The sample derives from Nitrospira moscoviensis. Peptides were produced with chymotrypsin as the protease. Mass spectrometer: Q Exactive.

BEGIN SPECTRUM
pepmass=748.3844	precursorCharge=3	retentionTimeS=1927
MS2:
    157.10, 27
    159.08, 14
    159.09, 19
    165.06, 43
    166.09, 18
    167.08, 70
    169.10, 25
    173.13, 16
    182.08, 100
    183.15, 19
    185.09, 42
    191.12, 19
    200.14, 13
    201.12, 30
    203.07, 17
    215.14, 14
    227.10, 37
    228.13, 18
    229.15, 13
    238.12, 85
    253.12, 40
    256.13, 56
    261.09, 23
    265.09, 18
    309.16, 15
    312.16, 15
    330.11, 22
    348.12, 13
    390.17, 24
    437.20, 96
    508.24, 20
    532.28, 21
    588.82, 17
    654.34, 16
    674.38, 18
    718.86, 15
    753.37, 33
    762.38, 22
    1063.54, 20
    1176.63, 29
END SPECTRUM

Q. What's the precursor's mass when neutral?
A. Mass (neutral) 2242.131 Da, computed as (m/z − 1.00728) × 3.

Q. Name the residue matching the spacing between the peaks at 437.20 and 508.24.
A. A residue mass of 71.04, that of alanine (A), matches the observed gap of 71.04.

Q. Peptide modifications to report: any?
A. No reportable modification.

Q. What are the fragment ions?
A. 157.10 is int(PS-CO), 159.08 is int(GT), 167.08 is int(PS-H2O), 169.10 is b2-NH3, 173.13 is int(SI-CO), 182.08 is y1, 185.09 is int(PS), 200.14 is int(AK), 201.12 is int(SI), 227.10 is int(PE), 238.12 is int(APS-H2O), 253.12 is y2, 256.13 is int(APS), 261.09 is int(ME), 330.11 is int(MES-H2O), 348.12 is int(MES), 390.17 is int(PEY), 437.20 is y4, 508.24 is y5, 532.28 is b10^2, 588.82 is b11^2, 654.34 is b12^2, 674.38 is b7, 718.86 is b13^2, 753.37 is b14-H2O^2, 762.38 is b14^2, 1063.54 is b10, 1176.63 is b11

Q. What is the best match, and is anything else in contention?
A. KGTAKSTPEYIMESIVAPSAY (prob. 99%)

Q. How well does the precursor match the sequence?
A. The error is +5.4 ppm relative to the theoretical m/z of 748.3803.

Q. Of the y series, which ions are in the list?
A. y1, y2, y4 and y5.

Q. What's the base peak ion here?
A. That peak, m/z 182.08, is y1: the last residue (Y), charge 1+.